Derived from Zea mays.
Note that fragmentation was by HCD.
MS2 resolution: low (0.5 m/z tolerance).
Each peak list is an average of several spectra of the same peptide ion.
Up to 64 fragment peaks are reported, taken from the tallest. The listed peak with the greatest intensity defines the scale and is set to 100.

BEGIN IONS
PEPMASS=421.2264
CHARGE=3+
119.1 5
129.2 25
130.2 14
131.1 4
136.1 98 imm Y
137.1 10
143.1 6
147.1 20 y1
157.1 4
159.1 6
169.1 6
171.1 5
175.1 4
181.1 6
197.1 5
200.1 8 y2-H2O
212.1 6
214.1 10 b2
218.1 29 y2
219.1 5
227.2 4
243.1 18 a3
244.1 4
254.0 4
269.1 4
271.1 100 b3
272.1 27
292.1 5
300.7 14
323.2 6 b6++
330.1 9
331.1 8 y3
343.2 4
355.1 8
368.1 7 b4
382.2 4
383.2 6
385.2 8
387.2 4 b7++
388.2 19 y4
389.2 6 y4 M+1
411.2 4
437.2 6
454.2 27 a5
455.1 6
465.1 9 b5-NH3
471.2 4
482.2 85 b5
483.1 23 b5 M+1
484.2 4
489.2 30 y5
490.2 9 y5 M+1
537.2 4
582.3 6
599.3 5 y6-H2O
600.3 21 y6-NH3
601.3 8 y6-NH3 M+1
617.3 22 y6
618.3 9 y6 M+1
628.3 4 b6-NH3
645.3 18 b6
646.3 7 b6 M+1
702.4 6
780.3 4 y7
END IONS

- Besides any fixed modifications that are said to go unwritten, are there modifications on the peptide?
  None to report.

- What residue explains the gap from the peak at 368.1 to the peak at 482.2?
  Observed difference: 114.1. Matching residue: asparagine (N). Residue mass: 114.0.

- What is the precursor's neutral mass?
  The calculation (m/z − 1.00728) × 3 returns 1260.657 Da.

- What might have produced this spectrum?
  RGGPNYQTGLAK (confidence 0.99)

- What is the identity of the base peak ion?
  The identity of the m/z 271.1 peak is b3: the first 3 residues (RGG), charge 1+.